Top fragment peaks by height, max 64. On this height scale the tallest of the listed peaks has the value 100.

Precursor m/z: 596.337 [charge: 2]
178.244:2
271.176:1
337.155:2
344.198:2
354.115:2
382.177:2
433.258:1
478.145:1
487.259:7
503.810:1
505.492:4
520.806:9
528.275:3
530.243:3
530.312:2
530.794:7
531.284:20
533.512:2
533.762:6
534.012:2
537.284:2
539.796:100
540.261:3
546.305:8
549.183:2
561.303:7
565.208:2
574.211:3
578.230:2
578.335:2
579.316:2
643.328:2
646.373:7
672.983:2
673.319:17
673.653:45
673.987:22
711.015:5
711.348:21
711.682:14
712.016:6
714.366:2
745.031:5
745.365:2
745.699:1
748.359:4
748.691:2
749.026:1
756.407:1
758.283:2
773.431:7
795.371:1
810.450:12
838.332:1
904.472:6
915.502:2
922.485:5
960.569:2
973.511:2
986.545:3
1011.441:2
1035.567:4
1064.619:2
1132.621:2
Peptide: unknown

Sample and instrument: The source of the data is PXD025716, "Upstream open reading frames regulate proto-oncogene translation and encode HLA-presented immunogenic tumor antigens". Biological source: Homo sapiens. Sample details: material: CD34-enriched hematopoietic progenitor cells from mobilized blood; clinical group: benign (no hematological malignancy); extract: HLA class I peptides (W6/32 immunoaffinity); method: nano-LC-MS/MS, Orbitrap Fusion Lumos, CID, positive. Note that the peptides were measured with no protease digestion. MS2 fragmentation method: CID.